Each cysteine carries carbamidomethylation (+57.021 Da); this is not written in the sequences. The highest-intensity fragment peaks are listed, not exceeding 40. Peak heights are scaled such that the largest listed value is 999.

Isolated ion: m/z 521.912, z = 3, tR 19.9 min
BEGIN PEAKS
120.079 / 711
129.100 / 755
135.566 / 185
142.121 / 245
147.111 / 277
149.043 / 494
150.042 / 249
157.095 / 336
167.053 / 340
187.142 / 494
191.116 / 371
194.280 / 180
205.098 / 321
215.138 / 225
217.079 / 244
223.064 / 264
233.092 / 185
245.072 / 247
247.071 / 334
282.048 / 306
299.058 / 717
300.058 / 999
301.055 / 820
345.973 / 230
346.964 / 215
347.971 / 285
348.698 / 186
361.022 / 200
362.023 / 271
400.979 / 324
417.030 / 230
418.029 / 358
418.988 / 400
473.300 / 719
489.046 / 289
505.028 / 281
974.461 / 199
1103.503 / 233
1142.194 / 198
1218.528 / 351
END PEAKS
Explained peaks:
y(1)	147.111
y(4)	473.300
y(8)	974.461
y(9)	1103.503
y(10)	1218.528
b(2)	215.138
y(1)-H2O	129.100
a(2)	187.142
Rank 1: LTMDEEDEQPTKK
Conf.: confident
Elemental formula: C64H106N16O27S | Calculated monoisotopic mass: 1562.7134 Da | Matched intensity: 23% | Backbone bonds with an ion: 6 of 12 | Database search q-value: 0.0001

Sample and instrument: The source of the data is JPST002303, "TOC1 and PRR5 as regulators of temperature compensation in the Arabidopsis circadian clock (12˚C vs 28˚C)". Taxonomy: Arabidopsis thaliana. Proteins were digested with trypsin. The fragmentation method was HCD, and the measurements were made on Orbitrap Exploris 480.